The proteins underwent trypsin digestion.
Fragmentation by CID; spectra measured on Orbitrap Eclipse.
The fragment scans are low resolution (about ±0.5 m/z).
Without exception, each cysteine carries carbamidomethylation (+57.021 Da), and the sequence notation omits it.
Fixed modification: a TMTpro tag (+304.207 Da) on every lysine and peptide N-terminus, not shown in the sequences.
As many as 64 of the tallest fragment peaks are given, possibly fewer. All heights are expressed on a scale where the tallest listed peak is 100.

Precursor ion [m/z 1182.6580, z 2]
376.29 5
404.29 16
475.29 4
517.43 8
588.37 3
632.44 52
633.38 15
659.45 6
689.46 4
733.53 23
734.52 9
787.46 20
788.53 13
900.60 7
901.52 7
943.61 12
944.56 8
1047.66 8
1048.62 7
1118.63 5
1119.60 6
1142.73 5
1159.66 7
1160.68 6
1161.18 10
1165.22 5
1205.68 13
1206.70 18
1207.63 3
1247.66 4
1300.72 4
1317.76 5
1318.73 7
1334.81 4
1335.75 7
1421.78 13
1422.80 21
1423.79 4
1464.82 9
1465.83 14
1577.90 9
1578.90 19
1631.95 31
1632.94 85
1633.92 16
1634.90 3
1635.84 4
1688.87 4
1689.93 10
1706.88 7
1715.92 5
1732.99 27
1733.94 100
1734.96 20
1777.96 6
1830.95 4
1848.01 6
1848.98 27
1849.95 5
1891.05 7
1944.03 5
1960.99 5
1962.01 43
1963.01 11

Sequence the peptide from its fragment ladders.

Precursor: m/z 1182.6580; charge: 2+; neutral mass: 2363.301 Da.

y series (read from the C-terminus; start 19.018, water plus a proton):
y 475.29: +456.27 = a gap of unknown composition
y 588.37: +113.08 = L/I
y 659.45: +71.08 = A
y 787.46: +128.01 = maybe Q, or A + G; order not shown
y 900.60: +113.14 = L/I
y 1047.66: +147.06 = F
y 1118.63: +70.97 = A
y 1205.68: +87.05 = S
y 1334.81: +129.13 = E
y 1421.78: +86.97 = S
y 1631.95: +210.17 = maybe L/I + P; order not shown
y 1732.99: +101.04 = T
y 1848.01: +115.02 = D
y 1960.99: +112.98 = L/I
Subtract the last y ion from the whole peptide (MH+): 403.32 = V with the terminal +304.21

The b series is read from the N-terminus and starts from a proton (1.007):
b1 404.29: +403.28 = V with the terminal +304.21
b2 517.43: +113.14 = L/I
b3 632.44: +115.01 = D
b4 733.53: +101.09 = T
b6 943.61: +210.08 = maybe L/I + P; order not shown
b8 1159.66: +216.05 = maybe D + T, or E + S; order not shown
b 1464.82: +305.16 = a gap of unknown composition
b 1577.90: +113.08 = L/I
b 1634.90: +57.00 = G

b 1634.90 plus y 659.45 differs from the neutral mass plus two protons by 70.97 = A

Sequence with mass gaps: VLDT<gap 210.08>SESAFLGAAL<gap 456.27>. I and L are not distinguished.

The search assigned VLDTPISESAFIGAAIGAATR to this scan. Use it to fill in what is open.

- PI: calculated 210.137, observed 210.08
- GAATR: calculated 456.244, observed 456.27
Whole peptide: calculated 2363.302 Da, measured 2363.301.

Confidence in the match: 99%
Annotation: 632.44 b3, 1631.95 y17, 1732.99 y18, 733.53 b4, 787.46 y9, 404.29 b1, 633.38 b3 M+1, 1421.78 y15, 1205.68 y13, 788.53 y9 M+1, 943.61 b6, 1577.90 b12, 1464.82 b11, 734.52 b4 M+1, 944.56 b6 M+1, 517.43 b2, 1047.66 y11, 900.60 y10, 1159.66 b8, 1848.01 y19, 659.45 y7, 1160.68 b8 M+1, 1118.63 y12, 376.29 a1, 1960.99 y20, 1944.03 y20-NH3, 1715.92 y18-NH3, 475.29 y5, 1334.81 y14, 1300.72 b10-NH3, 1635.84 b13 M+1, 1830.95 y19-NH3, 1634.90 b13, 588.37 y6